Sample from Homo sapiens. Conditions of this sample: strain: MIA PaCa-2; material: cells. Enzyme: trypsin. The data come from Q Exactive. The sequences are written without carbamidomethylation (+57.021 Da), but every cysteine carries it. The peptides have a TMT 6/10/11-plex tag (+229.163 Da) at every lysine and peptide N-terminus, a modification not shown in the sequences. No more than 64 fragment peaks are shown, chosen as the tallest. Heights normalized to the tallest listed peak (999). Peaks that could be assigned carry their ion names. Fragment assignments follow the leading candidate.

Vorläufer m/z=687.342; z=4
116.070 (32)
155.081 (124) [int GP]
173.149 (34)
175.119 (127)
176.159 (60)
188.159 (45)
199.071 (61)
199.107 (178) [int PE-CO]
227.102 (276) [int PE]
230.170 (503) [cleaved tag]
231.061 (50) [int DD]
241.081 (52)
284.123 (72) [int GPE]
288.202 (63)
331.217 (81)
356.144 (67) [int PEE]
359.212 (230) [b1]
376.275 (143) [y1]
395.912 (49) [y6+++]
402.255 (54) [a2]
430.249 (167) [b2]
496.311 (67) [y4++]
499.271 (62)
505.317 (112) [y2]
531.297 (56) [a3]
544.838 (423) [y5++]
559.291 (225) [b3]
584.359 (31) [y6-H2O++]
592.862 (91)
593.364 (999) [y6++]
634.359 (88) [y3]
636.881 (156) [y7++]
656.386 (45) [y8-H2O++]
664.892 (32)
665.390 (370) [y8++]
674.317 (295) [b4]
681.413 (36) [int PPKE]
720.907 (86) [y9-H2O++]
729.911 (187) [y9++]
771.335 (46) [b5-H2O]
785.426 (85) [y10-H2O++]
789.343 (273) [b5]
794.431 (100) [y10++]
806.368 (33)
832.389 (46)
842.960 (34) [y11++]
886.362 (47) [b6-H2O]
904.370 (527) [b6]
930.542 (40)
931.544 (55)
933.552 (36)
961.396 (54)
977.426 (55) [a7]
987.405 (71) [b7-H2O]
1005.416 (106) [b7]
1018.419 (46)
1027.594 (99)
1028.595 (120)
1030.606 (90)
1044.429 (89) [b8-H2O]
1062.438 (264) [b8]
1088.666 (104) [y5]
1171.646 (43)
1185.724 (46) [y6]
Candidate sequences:
1) EAEDDDTGPEEGSPPKEEK (confident, 99%)
PTMs: only the fixed ones
Share of listed intensity explained: 83%
Protein: Trans-Golgi network integral membrane protein 2 (TGOLN2, O43493)
Measured neutral mass: 2745.339 Da
Order not fixed by the main ion series: none